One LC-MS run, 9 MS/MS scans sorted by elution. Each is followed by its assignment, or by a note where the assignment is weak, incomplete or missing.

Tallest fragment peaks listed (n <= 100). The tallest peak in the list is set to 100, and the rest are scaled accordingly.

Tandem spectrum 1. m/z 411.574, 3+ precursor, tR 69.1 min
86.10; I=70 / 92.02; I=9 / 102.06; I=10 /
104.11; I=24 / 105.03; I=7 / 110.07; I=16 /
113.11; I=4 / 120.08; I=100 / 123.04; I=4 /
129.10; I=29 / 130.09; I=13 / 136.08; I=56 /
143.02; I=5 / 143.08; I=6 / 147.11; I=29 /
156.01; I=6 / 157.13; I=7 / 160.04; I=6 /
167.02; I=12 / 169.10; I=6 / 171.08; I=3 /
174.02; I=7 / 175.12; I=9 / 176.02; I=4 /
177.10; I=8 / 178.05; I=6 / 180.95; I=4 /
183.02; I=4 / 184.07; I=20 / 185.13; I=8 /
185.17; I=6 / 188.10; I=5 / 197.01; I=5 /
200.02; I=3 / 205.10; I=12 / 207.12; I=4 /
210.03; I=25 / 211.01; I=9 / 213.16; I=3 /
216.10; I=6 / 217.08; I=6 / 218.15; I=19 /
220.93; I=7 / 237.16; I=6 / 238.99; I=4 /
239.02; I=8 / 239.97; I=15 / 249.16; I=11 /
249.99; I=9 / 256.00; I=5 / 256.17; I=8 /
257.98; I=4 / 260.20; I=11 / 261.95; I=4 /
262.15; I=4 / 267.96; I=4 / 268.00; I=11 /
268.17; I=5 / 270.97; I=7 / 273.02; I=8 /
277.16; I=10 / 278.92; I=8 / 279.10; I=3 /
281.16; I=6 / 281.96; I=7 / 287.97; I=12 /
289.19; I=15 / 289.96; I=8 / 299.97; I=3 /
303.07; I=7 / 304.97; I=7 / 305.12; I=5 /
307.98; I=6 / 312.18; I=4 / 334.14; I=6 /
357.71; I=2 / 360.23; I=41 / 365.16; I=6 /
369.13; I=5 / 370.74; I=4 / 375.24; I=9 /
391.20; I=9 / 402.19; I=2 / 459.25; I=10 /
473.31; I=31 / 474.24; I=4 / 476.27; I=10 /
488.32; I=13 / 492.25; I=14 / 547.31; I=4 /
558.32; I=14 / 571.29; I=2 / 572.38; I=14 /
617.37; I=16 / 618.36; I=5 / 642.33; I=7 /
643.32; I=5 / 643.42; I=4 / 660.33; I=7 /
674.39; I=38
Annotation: 147.11 [y1 +K], 218.15 [y2 +A], 289.19 [y3 +A], 360.23 [y4 +A], 473.31 [y5 +I], 237.16 [y5^2], 572.38 [y6 +V], 643.42 [y7 +A], 370.74 [y8^2 +P], 277.16 [b2 +YI], 391.20 [b3 +N], 492.25 [b4 +T], 660.33 [b6 +PA], 129.10 [y1-H2O], 130.09 [y1-NH3], 474.24 [b4-H2O], 571.29 [b5-H2O], 642.33 [b6-H2O], 643.32 [b6-NH3], 249.16 [a2], 256.17 [int. IAA], 268.17 [int. PAV], 86.10 [imm. L/I], 136.08 [imm. Y]
Peptide matches: {"YINTPAVIAAAK at M+1": "99%"}
Share of listed intensity explained: 37%

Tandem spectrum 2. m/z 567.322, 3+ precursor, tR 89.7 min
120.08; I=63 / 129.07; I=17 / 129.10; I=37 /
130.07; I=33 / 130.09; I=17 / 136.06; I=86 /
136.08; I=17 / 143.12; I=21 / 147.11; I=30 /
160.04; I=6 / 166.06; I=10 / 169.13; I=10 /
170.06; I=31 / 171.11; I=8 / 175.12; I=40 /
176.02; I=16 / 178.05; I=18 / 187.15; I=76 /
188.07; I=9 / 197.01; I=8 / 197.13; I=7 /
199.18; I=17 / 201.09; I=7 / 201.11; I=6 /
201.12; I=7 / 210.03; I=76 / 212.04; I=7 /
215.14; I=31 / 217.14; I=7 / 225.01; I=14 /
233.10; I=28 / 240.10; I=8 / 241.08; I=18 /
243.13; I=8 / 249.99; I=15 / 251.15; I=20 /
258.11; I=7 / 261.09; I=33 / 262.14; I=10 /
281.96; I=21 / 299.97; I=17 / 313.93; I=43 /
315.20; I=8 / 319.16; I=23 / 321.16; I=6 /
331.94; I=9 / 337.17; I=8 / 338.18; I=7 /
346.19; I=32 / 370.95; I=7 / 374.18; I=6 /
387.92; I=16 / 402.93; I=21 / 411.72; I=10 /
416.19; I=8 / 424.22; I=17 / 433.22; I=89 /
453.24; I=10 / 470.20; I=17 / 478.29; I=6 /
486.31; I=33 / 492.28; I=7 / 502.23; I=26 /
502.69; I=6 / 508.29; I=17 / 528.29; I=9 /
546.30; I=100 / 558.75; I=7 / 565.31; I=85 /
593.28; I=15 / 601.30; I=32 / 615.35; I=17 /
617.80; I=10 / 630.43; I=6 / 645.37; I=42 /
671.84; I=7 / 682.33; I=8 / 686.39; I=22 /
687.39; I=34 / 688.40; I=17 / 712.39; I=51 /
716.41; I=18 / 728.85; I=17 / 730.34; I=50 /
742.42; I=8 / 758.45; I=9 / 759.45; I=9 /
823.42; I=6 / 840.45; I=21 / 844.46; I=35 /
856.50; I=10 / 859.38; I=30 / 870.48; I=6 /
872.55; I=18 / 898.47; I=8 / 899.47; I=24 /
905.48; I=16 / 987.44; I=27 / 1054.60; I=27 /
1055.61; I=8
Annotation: 175.12 [y1 +R], 346.19 [y3 +GN], 433.22 [y4 +S], 546.30 [y5 +L], 645.37 [y6 +V], 716.41 [y7 +A], 844.46 [y9 +GA], 215.14 [b2 +TI], 742.42 [b7], 492.28 [b10^2 +IGA], 1054.60 [b11 +A], 416.19 [y4-NH3], 528.29 [y5-H2O], 197.13 [b2-H2O], 187.15 [a2]
Peptide matches: {"TINDKGLIGAAVLSGNR at M+1": "99%"}
Share of listed intensity explained: 25%

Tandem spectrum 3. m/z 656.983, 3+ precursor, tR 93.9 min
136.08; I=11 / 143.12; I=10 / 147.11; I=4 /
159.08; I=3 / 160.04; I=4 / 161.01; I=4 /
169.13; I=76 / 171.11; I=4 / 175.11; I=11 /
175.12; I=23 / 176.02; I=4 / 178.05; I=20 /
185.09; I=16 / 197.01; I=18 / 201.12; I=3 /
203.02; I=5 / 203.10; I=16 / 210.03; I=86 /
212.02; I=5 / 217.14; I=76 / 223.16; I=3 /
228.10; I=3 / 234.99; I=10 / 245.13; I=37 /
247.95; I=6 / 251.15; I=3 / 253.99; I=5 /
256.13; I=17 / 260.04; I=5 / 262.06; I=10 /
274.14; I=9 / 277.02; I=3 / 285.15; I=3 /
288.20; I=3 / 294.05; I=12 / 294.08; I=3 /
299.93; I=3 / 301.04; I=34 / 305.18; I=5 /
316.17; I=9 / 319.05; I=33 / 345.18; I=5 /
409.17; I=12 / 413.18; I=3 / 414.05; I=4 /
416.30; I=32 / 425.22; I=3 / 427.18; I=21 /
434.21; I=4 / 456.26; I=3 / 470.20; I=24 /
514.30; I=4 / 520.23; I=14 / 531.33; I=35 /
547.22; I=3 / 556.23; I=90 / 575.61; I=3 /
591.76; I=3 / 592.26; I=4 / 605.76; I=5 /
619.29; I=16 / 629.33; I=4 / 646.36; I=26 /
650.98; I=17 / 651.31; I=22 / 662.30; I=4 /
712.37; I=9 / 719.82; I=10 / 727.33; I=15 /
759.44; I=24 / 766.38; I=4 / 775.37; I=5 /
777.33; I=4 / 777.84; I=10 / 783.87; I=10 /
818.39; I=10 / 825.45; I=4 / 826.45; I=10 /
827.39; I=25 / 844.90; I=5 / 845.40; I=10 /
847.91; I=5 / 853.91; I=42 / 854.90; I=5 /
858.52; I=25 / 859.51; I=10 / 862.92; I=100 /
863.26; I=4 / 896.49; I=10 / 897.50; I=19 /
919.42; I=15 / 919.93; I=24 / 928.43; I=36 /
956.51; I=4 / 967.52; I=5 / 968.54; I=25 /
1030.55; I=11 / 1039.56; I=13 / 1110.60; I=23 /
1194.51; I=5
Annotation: 175.12 [y1 +R], 288.20 [y2 +L], 416.30 [y3 +K], 531.33 [y4 +D], 646.36 [y5 +D], 759.44 [y6 +I], 858.52 [y7 +V], 1030.55 [y9 +GD], 592.26 [y10^2 +D[Cation:Ca]], 727.33 [y13^2 +AAQ], 783.87 [y14^2 +L], 827.39 [y15^2 +S], 862.92 [y16^2 +A], 575.61 [y16^3], 928.43 [y17^2 +M], 619.29 [y17^3], 245.13 [b2 +LM], 316.17 [b3 +A], 514.30 [y4-NH3], 629.33 [y5-NH3], 956.51 [y8-NH3], 775.37 [y14-NH3^2], 818.39 [y15-H2O^2], 853.91 [y16-H2O^2], 919.42 [y17-H2O^2], 919.93 [y17-NH3^2], 217.14 [a2], 650.98 [p-H2O^3], 651.31 [p-NH3^3], 159.08 [int. AS], 201.12 [int. SL]
Peptide matches: {"LMASLAAQDGDVIDDKLR + a calcium ion in place of two protons (+37.947 Da) (site open)": "90%"}

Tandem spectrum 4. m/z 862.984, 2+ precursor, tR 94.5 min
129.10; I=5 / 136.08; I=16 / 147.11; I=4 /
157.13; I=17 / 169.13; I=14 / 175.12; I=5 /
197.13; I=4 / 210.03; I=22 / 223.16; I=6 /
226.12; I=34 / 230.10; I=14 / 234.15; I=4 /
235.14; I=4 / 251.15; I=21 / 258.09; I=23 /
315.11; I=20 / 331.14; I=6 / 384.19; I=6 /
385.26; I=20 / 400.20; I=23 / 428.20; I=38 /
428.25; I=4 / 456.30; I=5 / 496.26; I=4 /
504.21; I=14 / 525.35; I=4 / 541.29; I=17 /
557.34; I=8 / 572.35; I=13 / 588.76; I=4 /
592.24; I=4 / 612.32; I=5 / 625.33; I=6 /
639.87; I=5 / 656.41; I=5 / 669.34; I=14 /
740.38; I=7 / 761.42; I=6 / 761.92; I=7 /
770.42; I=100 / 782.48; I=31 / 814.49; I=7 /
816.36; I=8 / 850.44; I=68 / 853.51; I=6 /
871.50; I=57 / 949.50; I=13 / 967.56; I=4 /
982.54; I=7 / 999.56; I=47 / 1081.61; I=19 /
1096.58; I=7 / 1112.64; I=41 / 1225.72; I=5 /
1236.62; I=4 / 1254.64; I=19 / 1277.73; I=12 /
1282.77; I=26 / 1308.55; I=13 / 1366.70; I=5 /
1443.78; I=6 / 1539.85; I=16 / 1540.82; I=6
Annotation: 175.12 [y1 +R], 385.26 [y3 +PI], 456.30 [y4 +A], 557.34 [y5 +T], 656.41 [y6 +V], 814.49 [y8 +GT], 871.50 [y9 +G], 999.56 [y10 +Q], 1112.64 [y11 +L], 1225.72 [y12 +L], 1282.77 [y13 +G], 1539.85 [y15 +PC[Carbamidomethyl]], 770.42 [y15^2], 612.32 [b6], 982.54 [y10-NH3], 761.42 [y15-H2O^2], 761.92 [y15-NH3^2], 949.50 [b10-H2O], 157.13 [a2], 230.10 [int. PC[Carbamidomethyl]-CO], 258.09 [int. PC[Carbamidomethyl]], 315.11 [int. PC[Carbamidomethyl]G], 331.14 [int. C[Carbamidomethyl]GL], 428.20 [int. IPC[Carbamidomethyl]G], 541.29 [int. PC[Carbamidomethyl]GLL], 669.34 [int. PC[Carbamidomethyl]GLLQ]
Peptide matches: {"AIPC[Carbamidomethyl]GLLQGGTVTAPIR at M+1": "99%"}
Share of listed intensity explained: 55%

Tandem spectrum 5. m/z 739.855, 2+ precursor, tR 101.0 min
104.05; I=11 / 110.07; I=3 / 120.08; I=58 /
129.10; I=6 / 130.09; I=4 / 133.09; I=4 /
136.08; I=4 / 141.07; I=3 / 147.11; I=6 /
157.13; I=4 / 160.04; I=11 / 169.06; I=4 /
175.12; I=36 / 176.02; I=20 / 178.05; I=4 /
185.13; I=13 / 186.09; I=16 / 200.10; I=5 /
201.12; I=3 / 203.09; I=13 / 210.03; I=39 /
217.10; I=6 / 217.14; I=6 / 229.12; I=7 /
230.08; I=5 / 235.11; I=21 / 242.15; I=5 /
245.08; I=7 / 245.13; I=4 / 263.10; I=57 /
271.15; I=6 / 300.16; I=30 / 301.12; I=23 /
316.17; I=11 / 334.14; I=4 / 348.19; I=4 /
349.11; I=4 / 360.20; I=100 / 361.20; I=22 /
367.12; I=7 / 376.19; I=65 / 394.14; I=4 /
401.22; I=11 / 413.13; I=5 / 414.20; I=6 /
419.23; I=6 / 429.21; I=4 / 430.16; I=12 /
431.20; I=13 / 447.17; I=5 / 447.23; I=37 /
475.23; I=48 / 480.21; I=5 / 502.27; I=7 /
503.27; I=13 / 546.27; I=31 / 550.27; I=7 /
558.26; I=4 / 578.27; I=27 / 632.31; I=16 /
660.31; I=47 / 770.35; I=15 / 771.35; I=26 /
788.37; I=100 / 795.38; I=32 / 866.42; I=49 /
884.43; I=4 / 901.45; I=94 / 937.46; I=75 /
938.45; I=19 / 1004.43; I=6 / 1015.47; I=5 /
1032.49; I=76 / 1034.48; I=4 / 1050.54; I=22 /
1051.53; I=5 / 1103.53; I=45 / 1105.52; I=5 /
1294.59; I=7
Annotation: 175.12 [y1 +R], 360.20 [y3 +GQ], 475.23 [y4 +N[Deamidated]], 546.27 [y5 +A], 660.31 [y6 +N], 788.37 [y7 +Q], 901.45 [y8 +I], 1032.49 [y9 +M], 1103.53 [y10 +A], 263.10 [b2 +FD], 376.19 [b3 +L], 447.23 [b4 +A], 578.27 [b5 +M], 771.35 [y7-NH3], 884.43 [y8-NH3], 1015.47 [y9-NH3], 429.21 [b4-H2O], 235.11 [a2], 348.19 [a3], 419.23 [a4], 550.27 [a5], 157.13 [int. LA-CO], 185.13 [int. LA], 186.09 [int. NA], 201.12 [int. DL-CO], 203.09 [int. AM], 217.14 [int. MI-CO], 229.12 [int. DL], 245.13 [int. MI], 300.16 [int. DLA], 301.12 [int. NAN[Deamidated]], 316.17 [int. LAM], 431.20 [int. DLAM], 104.05 [imm. M], 120.08 [imm. F]
Peptide matches: {"FDLAMIQNAN[Deamidated]GQR": "99%"}
Share of listed intensity explained: 68%

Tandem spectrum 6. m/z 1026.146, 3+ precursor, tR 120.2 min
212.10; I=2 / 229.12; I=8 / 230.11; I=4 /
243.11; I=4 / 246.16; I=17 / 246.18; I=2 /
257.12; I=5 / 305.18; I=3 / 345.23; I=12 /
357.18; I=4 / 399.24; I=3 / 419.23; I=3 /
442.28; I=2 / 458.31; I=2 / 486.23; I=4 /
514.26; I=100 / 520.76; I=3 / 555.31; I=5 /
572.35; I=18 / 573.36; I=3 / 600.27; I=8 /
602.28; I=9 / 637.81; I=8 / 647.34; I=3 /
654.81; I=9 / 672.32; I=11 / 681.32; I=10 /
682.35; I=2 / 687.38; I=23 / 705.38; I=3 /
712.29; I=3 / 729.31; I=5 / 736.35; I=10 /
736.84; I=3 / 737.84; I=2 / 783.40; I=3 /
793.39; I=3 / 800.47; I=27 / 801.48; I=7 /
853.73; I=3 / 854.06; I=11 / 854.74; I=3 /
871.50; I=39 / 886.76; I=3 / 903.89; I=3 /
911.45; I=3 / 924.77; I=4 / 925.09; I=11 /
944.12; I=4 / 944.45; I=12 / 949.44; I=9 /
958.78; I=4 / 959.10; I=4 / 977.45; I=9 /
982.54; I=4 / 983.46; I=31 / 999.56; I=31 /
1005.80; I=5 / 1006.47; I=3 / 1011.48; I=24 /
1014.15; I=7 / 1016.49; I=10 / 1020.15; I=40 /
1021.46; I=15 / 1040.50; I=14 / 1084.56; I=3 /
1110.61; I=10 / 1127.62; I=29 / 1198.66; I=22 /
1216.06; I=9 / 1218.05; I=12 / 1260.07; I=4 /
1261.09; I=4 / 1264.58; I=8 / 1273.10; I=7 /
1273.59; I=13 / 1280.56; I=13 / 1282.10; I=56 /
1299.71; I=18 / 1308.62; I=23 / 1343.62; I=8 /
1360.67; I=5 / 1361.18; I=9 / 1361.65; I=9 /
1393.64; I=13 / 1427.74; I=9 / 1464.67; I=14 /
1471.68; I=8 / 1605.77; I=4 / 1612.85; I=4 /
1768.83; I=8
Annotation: 305.18 [y3 +TGK], 419.23 [y4 +N], 647.34 [y6 +EV], 1308.62 [y12], 654.81 [y12^2], 1471.68 [y13 +Y], 1282.10 [y24^2], 399.24 [b3 +RLE], 514.26 [b4 +D], 682.35 [b6 +PA], 783.40 [b7 +T], 911.45 [b9 +GA], 1040.50 [b10 +E], 520.76 [b10^2], 602.28 [b11^2 +Y], 637.81 [b12^2 +A], 1361.65 [b13 +S], 681.32 [b13^2], 1605.77 [b15 +ML], 1768.83 [b16 +Y], 1273.10 [y24-H2O^2], 1273.59 [y24-NH3^2], 1343.62 [b13-H2O], 672.32 [b13-H2O^2], 737.84 [b14-H2O^2], 1020.15 [p-H2O^3], 212.10 [int. ATG-H2O], 230.11 [int. ATG]
Peptide matches: {"RLEDPATGAEYASMLYPIVNAEEVNTGK plus a calcium ion in place of two protons (+37.947 Da), site not determined": "90%"}

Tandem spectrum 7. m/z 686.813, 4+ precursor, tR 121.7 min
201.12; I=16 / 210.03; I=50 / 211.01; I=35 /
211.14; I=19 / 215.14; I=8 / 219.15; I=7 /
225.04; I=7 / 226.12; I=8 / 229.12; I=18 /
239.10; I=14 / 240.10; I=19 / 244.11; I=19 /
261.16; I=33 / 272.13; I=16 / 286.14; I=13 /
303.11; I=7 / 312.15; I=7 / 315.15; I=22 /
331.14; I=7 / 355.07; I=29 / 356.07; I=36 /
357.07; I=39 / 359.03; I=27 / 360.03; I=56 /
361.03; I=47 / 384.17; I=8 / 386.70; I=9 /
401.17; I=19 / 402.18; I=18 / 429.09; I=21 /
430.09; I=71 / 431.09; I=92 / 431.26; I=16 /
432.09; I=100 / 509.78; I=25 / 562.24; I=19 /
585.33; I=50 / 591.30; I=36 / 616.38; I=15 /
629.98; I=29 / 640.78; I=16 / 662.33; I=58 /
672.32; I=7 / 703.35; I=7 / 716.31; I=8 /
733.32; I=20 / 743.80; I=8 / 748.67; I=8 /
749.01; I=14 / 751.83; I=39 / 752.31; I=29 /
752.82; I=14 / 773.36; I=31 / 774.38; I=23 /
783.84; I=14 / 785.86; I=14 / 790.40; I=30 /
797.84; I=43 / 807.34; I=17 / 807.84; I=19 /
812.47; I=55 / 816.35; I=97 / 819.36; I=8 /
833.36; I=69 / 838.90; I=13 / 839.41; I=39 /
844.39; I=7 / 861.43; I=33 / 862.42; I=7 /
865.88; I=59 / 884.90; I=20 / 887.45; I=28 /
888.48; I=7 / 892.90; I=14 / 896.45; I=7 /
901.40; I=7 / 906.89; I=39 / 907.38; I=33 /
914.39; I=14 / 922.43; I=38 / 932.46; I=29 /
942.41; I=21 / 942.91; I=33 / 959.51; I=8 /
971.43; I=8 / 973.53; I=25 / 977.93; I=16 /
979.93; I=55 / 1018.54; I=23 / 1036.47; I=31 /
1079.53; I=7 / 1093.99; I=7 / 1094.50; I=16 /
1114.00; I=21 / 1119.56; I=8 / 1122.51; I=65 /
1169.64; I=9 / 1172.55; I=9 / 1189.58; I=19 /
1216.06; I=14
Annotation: 261.16 [y2 +NK], 431.26 [y4 +AV], 591.30 [y5 +C[Carbamidomethyl]], 662.33 [y6 +A], 790.40 [y7 +Q], 861.43 [y8 +A], 932.46 [y9 +A], 1079.53 [y10 +F], 716.31 [y13^2 +NE[Cation:Ca]A], 751.83 [y14^2 +A], 816.35 [y15^2 +E], 865.88 [y16^2 +V], 922.43 [y17^2 +L], 979.93 [y18^2 +D], 1036.47 [y19^2 +L], 1093.99 [y20^2 +D], 1122.51 [y21^2 +G], 315.15 [b3 +AGW], 402.18 [b4 +S], 901.40 [b9], 773.36 [y7-NH3], 844.39 [y8-NH3], 807.34 [y15-H2O^2], 807.84 [y15-NH3^2], 971.43 [y18-NH3^2], 1114.00 [y21-NH3^2], 384.17 [b4-H2O], 272.13 [int. VGD], 286.14 [int. GDL], 303.11 [int. AC[Carbamidomethyl]A], 331.14 [int. GWS], 401.17 [int. GDLD], 1094.50 [y20^2+i]
Peptide matches: {"AGWSVGDLDLVEANEAFAAQAC[Carbamidomethyl]AVNK + a calcium ion in place of two protons (+37.947 Da) (site open)": "90%"}

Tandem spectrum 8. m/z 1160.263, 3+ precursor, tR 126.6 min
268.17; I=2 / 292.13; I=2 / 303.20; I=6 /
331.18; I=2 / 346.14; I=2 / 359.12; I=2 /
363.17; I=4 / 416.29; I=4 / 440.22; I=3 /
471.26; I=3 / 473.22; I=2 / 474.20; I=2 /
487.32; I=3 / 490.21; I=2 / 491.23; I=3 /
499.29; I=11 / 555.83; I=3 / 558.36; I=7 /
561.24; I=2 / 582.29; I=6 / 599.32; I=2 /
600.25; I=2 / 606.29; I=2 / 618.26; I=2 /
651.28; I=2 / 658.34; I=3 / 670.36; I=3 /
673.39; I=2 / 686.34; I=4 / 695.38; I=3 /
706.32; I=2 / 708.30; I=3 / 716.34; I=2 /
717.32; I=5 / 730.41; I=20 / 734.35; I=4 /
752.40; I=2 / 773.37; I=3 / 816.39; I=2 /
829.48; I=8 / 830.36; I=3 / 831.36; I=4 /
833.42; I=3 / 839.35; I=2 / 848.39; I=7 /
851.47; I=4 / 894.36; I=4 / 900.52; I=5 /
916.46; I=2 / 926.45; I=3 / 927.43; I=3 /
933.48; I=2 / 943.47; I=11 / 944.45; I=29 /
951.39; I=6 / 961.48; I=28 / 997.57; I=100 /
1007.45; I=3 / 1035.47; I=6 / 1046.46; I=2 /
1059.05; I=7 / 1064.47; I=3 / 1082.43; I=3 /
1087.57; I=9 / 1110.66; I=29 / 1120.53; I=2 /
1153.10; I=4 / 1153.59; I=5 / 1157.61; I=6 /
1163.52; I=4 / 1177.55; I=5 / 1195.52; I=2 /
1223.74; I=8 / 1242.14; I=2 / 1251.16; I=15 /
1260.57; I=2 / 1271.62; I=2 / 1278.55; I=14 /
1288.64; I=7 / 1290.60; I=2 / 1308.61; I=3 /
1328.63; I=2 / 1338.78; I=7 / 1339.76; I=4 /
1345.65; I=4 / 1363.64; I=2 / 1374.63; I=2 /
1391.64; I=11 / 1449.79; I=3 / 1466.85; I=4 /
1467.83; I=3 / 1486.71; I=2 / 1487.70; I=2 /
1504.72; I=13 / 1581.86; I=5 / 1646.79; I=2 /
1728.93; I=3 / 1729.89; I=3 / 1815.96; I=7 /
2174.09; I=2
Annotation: 303.20 [y3 +GVK], 416.29 [y4 +L], 487.32 [y5 +A], 558.36 [y6 +A], 673.39 [y7 +D], 730.41 [y8 +G], 829.48 [y9 +V], 900.52 [y10 +A], 997.57 [y11 +P], 499.29 [y11^2], 1110.66 [y12 +L], 555.83 [y12^2], 1223.74 [y13 +I], 1338.78 [y14 +D], 1581.86 [y16 +DQ], 1728.93 [y17 +F], 1815.96 [y18 +S], 1059.05 [y21^2 +PGF], 1087.57 [y22^2 +G], 292.13 [b2 +QY], 363.17 [b3 +A], 491.23 [b4 +Q], 734.35 [b7 +SGV], 848.39 [b8 +N], 961.48 [b9 +I], 1157.61 [b11 +PV], 1449.79 [y15-NH3], 346.14 [b3-NH3], 473.22 [b4-H2O], 474.20 [b4-NH3], 561.24 [b5-NH3], 618.26 [b6-NH3], 716.34 [b7-H2O], 717.32 [b7-NH3], 831.36 [b8-NH3], 943.47 [b9-H2O], 944.45 [b9-NH3], 933.48 [a9], 268.17 [int. PAV], 359.12 [int. DQD], 440.22 [int. PAVGD], 651.28 [int. PGFSFD]
Peptide matches: {"QYAQSGVNIPVM[Oxidation]GPGFSFDQDILPAVGDAALGVK at M+1": "45%", "QYAQSGVNIPVMGP[Oxidation]GFSFDQDILPAVGDAALGVK at M+1": "40%"}
The site of the modification is ambiguous.

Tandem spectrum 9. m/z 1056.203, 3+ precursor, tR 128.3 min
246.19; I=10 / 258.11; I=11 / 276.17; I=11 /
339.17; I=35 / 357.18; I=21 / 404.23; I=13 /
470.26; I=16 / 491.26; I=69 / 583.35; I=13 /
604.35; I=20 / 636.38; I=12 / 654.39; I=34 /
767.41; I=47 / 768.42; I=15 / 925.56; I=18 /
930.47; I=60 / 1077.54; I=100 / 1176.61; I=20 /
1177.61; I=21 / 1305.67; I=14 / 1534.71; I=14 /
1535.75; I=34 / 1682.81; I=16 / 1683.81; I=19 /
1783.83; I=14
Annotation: 276.17 [y2 +TR], 404.23 [y3 +Q], 491.26 [y4 +S], 604.35 [y5 +I], 767.41 [y6 +Y], 930.47 [y7 +Y], 1077.54 [y8 +F], 1176.61 [y9 +V], 1305.67 [y10 +E], 1534.71 [y12 +DN], 258.11 [b2 +EQ], 357.18 [b3 +V], 470.26 [b4 +L], 583.35 [b5 +L], 654.39 [b6 +A], 339.17 [b3-H2O], 636.38 [b6-H2O], 1177.61 [y9+i]
Peptide matches: {"EQVLLALGTPSTTATFDNEVFYYISQTR at M+2": "98%"}
Share of listed intensity explained: 81%

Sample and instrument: The enzyme used for digestion was trypsin. MS instrument: Q Exactive.